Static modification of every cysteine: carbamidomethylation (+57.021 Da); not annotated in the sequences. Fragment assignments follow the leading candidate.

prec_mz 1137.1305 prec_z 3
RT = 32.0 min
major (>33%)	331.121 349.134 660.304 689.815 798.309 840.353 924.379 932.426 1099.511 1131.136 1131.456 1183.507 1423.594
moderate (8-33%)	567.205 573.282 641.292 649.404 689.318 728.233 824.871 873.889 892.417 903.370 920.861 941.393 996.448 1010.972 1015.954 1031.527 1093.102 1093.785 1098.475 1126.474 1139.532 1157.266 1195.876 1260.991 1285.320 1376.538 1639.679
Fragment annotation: 349.134 y3 | 1131.136 parent-H2O^3+ | 1131.456 parent-NH3^3+ | 932.426 b20^2+ | 331.121 y3-H2O | 1098.475 b23^2+ | 689.318 b15^2+ | 1015.954 b22-H2O^2+ | 996.448 b21^2+ | 567.205 y5 | 573.282 b6 | 824.871 b18^2+
Potential peptides: {"TPSLSSSGSSDGGTRPSSSQQGFGDDEACSMDTN": 0.60}
Precursor neutral mass: 3408.370 Da

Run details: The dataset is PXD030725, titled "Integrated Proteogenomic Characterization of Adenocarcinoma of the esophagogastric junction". The sample was prepared from Homo sapiens. Conditions of this sample: material: esophagogastric junction tissue. Proteolysis was carried out with trypsin. Instrument | autoflex.